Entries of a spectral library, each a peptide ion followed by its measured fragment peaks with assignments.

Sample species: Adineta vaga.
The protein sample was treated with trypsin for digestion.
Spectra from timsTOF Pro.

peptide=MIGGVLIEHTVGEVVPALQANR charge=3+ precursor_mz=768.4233
- 217.14;18 = a2
- 302.16;19
- 305.18;13
- 385.22;64 = y7^2+
- 418.27;16
- 434.75;11 = y8^2+
- 458.24;39 = b5
- 488.26;18 = y4
- 544.72;10
- 545.34;19
- 547.28;10
- 564.79;11
- 564.81;16
- 601.34;12 = y5
- 614.33;11
- 642.40;20
- 653.87;15
- 654.85;15
- 658.42;16
- 668.85;90 = b13^2+
- 672.38;18 = y6
- 704.89;11
- 705.40;18
- 709.39;12 = b14-H2O^2+
- 711.37;13
- 711.87;16
- 715.36;16
- 717.45;17
- 718.39;39 = b14^2+
- 718.88;52 = b14^2+ isotope
- 746.42;12
- 755.48;17
- 762.09;11
- 762.42;19 = parent-H2O^3+
- 762.76;38 = parent-NH3^3+
- 770.71;11
- 789.44;14
- 808.44;11
- 811.44;12
- 832.48;10
- 856.43;10
- 866.97;14 = y16^2+
- 867.97;32
- 868.44;15
- 868.50;34 = y8
- 870.51;13
- 884.53;21
- 887.48;21
- 889.50;49
- 904.48;13
- 923.52;24 = y17^2+
- 924.01;26
- 973.05;14 = y18^2+
- 1002.06;10
- 1002.54;13
- 1021.57;10 = y20-NH3^2+
- 1030.07;59 = y20^2+
- 1030.57;100 = y20^2+ isotope
- 1051.56;12 = b10
- 1070.55;11
- 1087.11;12
- 1153.63;15 = y11
- 1161.63;14
- 1337.69;13
Estimated confidence: 99%

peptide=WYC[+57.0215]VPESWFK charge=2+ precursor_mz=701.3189
- 232.11;2 = internal C[+57.0215]V-CO
- 250.12;8
- 260.11;6 = internal C[+57.0215]V
- 277.13;4
- 294.18;2 = y2
- 295.19;2
- 296.12;3 = internal PES-H2O
- 305.13;14
- 314.13;2 = internal PES
- 322.16;27 = a2
- 324.10;3 = internal YC[+57.0215]
- 333.12;8
- 341.22;2
- 350.15;7 = b2
- 374.15;6
- 397.20;2 = y6^2+
- 402.15;4
- 419.17;11
- 461.20;2
- 465.16;3
- 472.22;4
- 480.26;8 = y3
- 482.21;5
- 493.15;8
- 500.21;3 = internal PESW
- 501.21;3
- 510.18;26 = b3
- 518.24;9 = y8-NH3^2+
- 564.23;4
- 567.29;17 = y4
- 573.23;2
- 581.26;3 = a4
- 592.22;7
- 599.33;2
- 608.28;3 = y9^2+
- 609.25;5 = b4
- 618.33;2
- 619.29;5
- 621.36;2
- 629.28;6
- 643.27;2
- 647.29;6 = internal PESWF
- 651.39;2
- 656.80;2
- 676.34;5
- 678.81;4
- 692.33;2 = parent-H2O^2+
- 692.81;13 = parent-NH3^2+
- 703.34;4
- 731.39;2
- 742.30;2
- 755.87;2
- 769.36;4
- 775.38;6 = y6-H2O
- 793.39;100 = y6
- 793.72;2
- 892.45;31 = y7
- 893.50;2
- 898.49;4
- 922.36;2 = b7
- 951.48;2
- 1052.49;46 = y8
- 1215.56;11 = y9
- 1218.55;2
Estimated confidence: 99%

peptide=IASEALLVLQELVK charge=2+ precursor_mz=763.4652
- 270.11;4 = internal ASE-H2O
- 288.12;27 = internal ASE
- 296.16;4
- 326.24;4 = internal LLV
- 356.19;11
- 359.16;24 = internal ASEA
- 359.27;9 = y3
- 365.18;4
- 371.19;12 = internal LQE
- 372.19;5
- 373.21;7
- 383.19;25 = b4-H2O
- 397.29;5
- 401.20;25 = b4
- 444.25;11 = a5
- 454.23;12 = b5-H2O
- 455.23;13
- 456.25;6
- 469.27;5
- 470.26;14 = internal VLQE
- 471.30;4 = y8^2+
- 472.24;38 = b5
- 484.28;5
- 486.29;6
- 488.31;21 = y4
- 498.29;6
- 510.36;8
- 514.29;17
- 526.33;6
- 540.30;5
- 541.30;9
- 555.35;8
- 567.31;16 = b6-H2O
- 571.30;6
- 583.35;29
- 585.33;38 = b6
- 595.34;14
- 598.36;9 = y5-H2O
- 599.34;5 = y5-NH3
- 613.36;15
- 616.37;29 = y5
- 640.42;4
- 651.41;6
- 653.39;4
- 666.39;6
- 680.40;8 = b7-H2O
- 682.41;11
- 684.39;13
- 696.43;14
- 698.41;20 = b7
- 726.44;13
- 729.45;75 = y6
- 729.48;5
- 767.47;4
- 779.47;4 = b8-H2O
- 797.48;14 = b8
- 828.52;89 = y7
- 941.60;100 = y8
- 1054.69;33 = y9
- 1125.73;30 = y10
- 1254.75;5 = y11
- 1341.79;8 = y12
- 1342.79;8 = y12 isotope
- 1412.83;4 = y13
Estimated confidence: 99%

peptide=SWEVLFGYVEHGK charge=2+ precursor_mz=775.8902
- 246.12;19 = a2
- 274.12;32 = b2
- 315.08;6
- 341.19;21 = y3
- 343.16;5
- 368.16;5 = internal FGY
- 369.20;13
- 386.15;15
- 403.16;67 = b3
- 414.15;7
- 452.23;6 = y4-H2O
- 470.24;24 = y4
- 471.17;7
- 474.24;6 = a4
- 484.22;8 = b4-H2O
- 502.23;51 = b4
- 516.25;8
- 525.27;8 = y9^2+
- 525.78;5
- 528.19;5
- 569.31;21 = y5
- 569.82;9
- 580.31;5
- 586.26;22
- 587.32;7 = a5
- 597.31;5 = b5-H2O
- 604.27;6
- 611.22;10
- 612.21;5
- 615.32;22 = b5
- 630.33;6 = y11-H2O^2+
- 631.29;5
- 639.33;8 = y11^2+
- 640.82;5
- 663.38;8
- 665.33;8 = b11-H2O^2+
- 709.41;15
- 732.37;25 = y6
- 733.33;16
- 734.39;5 = a6
- 753.36;5
- 753.85;5
- 762.39;8 = b6
- 767.39;9
- 767.89;11
- 772.40;8
- 778.41;13
- 789.39;100 = y7
- 802.41;6
- 810.46;15
- 847.41;7
- 893.45;7
- 923.54;13
- 936.46;98 = y8
- 937.42;5
- 945.48;7
- 1024.58;8
- 1031.52;5 = y9-H2O
- 1049.54;79 = y9
- 1070.49;13
- 1081.62;10
- 1138.63;19
- 1148.62;24 = y10
- 1277.65;31 = y11
Estimated confidence: 99%

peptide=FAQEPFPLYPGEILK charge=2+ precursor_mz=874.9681
- 258.11;21 = internal QE
- 270.11;10
- 288.12;9
- 329.15;9
- 347.17;38 = b3
- 357.14;10
- 383.19;11
- 388.15;10
- 448.22;23 = a4
- 476.21;90 = b4
- 513.24;11
- 515.30;15 = y9^2+
- 531.31;16
- 536.27;23
- 546.26;20
- 570.77;24
- 573.27;16 = b5
- 579.78;11
- 615.24;9
- 636.32;15
- 637.36;23 = y11^2+
- 644.40;10
- 647.24;12
- 656.33;9
- 656.40;100 = y6
- 665.32;11
- 701.32;23
- 701.89;13 = y12^2+
- 704.32;10
- 710.87;10
- 720.34;23 = b6
- 756.91;11 = y13-H2O^2+
- 765.91;9 = y13^2+
- 766.41;11 = y13^2+ isotope
- 814.41;13
- 819.46;26 = y7
- 824.38;13
- 830.37;14
- 841.40;29
- 848.94;11
- 866.45;9 = parent-NH3^2+
- 866.93;16
- 867.45;10
- 913.47;11
- 915.46;39
- 977.99;10
- 1028.51;20
- 1029.60;62 = y9
- 1048.52;18
- 1057.02;63
- 1085.56;24
- 1093.53;14 = b9
- 1103.61;11
- 1106.55;43
- 1158.55;13
- 1163.60;11
- 1176.55;9
- 1176.66;9 = y10
- 1186.61;25
- 1206.61;11
- 1257.14;9
- 1273.71;80 = y11
- 1283.68;17
- 1349.67;15
Estimated confidence: 99%